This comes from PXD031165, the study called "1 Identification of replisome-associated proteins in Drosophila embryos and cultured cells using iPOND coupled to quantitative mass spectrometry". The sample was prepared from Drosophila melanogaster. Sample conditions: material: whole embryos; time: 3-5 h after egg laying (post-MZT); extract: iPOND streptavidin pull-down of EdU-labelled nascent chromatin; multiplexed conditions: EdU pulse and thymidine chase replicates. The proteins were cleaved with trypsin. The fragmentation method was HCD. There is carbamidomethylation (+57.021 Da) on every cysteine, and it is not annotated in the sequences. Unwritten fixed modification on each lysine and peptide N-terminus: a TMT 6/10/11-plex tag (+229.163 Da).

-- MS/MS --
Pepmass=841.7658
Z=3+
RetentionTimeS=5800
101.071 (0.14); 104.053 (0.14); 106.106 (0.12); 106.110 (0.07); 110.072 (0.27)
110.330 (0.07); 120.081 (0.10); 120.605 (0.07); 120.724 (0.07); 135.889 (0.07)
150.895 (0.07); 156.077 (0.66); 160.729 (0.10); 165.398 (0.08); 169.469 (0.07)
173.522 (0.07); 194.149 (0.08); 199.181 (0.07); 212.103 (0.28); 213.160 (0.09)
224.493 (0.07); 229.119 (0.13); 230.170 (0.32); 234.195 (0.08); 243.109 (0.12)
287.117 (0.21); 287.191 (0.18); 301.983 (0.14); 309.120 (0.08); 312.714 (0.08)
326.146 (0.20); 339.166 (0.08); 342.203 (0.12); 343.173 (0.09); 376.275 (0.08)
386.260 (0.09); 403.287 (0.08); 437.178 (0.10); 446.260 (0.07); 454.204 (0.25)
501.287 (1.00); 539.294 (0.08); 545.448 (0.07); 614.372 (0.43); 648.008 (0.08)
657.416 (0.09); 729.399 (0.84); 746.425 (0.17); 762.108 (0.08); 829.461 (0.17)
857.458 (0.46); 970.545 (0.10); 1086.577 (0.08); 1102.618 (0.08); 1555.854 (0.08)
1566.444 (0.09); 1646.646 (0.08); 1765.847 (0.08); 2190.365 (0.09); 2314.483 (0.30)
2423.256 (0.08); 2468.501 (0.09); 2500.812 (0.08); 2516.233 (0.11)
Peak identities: 156.077 [y1 +H], 287.117 [y2 +M], 287.191 [b1 +G], 386.260 [b2 +V], 501.287 [b3 +D], 614.372 [b4 +L], 729.399 [b5 +D], 857.458 [b6 +Q], 970.545 [b7 +L], 829.461 [a6], 212.103 [internal-PN], 213.160 [internal-LV], 229.119 [internal-DL], 243.109 [internal-NQ], 326.146 [internal-PNN], 342.203 [internal-LLD], 454.204 [internal-PNNQ], 101.071 [immonium Q], 104.053 [immonium M], 110.072 [immonium H], 230.170 [whole tag]
Likeliest peptide: GVDLDQLLDMPNNQLVELMH, 0.90
Modifications: only the fixed ones
Calculated monoisotopic mass: 2522.2712 Da
Mass error: +1.7 ppm
Share of listed intensity explained: 61%
Bonds covered: 9 of 19
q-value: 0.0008
From protein: 40S ribosomal protein S15 (RpS15, Q7JZW2)
Position in protein: 22-41
Organism: Drosophila melanogaster
Order not fixed by the main ion series: L8-L18